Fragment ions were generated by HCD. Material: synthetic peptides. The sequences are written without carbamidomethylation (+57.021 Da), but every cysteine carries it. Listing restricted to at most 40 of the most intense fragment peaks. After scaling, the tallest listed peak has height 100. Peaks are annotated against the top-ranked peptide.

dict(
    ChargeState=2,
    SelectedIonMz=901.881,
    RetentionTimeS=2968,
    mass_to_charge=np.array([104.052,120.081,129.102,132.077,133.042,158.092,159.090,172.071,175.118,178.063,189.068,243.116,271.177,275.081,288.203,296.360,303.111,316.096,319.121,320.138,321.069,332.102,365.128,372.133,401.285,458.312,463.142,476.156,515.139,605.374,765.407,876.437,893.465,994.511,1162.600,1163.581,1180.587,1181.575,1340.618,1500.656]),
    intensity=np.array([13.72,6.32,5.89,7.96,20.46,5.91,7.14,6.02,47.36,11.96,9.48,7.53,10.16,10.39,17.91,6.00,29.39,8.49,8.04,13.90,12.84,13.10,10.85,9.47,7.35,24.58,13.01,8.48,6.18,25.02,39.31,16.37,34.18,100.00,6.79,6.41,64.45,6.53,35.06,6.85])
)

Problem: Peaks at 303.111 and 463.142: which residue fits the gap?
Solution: The peaks are 160.031 apart, matching cysteine (C) with carbamidomethylation with residue mass 160.031.

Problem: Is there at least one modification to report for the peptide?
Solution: No reportable modification.

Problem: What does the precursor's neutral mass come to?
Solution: From (m/z − 1.00728) × 2 we get 1801.747 Da.

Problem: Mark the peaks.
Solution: y8 at 994.511; y9 at 1180.587; y1 at 175.118; y6 at 765.407; y10 at 1340.618; y7 at 893.465; b3 at 303.111; y5 at 605.374; y4 at 458.312; immonium C(cam) at 133.042; y2 at 288.203; y7-NH3 at 876.437; immonium M at 104.052; int(GNC) at 332.102; b4 at 463.142; int(CC) at 321.069; int(CFG) at 365.128; int(NC) at 275.081; y2-NH3 at 271.177; b2 at 189.068; y3 at 401.285; immonium W at 159.090; y11 at 1500.656; immonium F at 120.081; int(GN) at 172.071; y1-NH3 at 158.092

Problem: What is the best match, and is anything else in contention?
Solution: MGNCCWTQCFGLLR, 99%

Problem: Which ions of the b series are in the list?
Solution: b2, b3 and b4.